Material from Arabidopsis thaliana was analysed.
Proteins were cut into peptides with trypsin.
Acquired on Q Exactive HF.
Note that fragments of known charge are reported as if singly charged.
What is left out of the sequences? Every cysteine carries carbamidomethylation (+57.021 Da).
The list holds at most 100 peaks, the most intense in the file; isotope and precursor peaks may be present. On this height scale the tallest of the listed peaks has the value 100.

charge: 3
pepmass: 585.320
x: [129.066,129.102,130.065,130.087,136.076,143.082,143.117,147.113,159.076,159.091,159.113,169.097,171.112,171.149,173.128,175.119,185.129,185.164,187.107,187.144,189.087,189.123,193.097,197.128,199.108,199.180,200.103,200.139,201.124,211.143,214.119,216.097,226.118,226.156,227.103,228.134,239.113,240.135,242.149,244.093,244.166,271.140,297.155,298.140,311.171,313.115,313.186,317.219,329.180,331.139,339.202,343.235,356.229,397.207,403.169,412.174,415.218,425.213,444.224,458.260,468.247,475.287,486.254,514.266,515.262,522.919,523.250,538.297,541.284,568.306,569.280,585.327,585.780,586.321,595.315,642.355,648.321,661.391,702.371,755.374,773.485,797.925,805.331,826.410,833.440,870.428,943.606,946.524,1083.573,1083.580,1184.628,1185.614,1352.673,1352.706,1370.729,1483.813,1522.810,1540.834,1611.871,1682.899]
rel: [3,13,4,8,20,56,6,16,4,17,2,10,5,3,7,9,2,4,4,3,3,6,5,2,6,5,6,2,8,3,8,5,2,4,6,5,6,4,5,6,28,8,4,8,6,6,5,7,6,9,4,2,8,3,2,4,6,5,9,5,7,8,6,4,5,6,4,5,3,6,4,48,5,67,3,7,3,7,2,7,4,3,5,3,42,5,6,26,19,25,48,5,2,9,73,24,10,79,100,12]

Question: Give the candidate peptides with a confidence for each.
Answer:
- AAAGLSVTHLGDSVSAGLK (prob. 0.99)

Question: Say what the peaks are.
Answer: 129.066 int(AG), 129.102 y1-H2O, 130.087 y1-NH3, 143.082 b2, 143.117 int(GL-CO), 147.113 y1, 159.076 int(SA), 159.113 y3 2+, 169.097 int(SV-H2O), 171.112 int(GL), 173.128 int(LS-CO), 187.107 int(SV), 200.103 int(AAG), 201.124 int(LS), 214.119 b3, 216.097 int(SAG), 239.113 int(TH), 242.149 int(AGL), 271.140 b4, 313.186 int(AAGL), 317.219 y3, 329.180 int(AGLS), 425.213 int(SVTH), 458.260 y5-NH3, 475.287 y5, 642.355 y13 2+, 661.391 y7, 797.925 y17-NH3 2+, 833.440 y9, 946.524 y10, 1083.580 y11, 1184.628 y12, 1352.706 y14-H2O, 1370.729 y14, 1483.813 y15, 1540.834 y16, 1611.871 y17, 1682.899 y18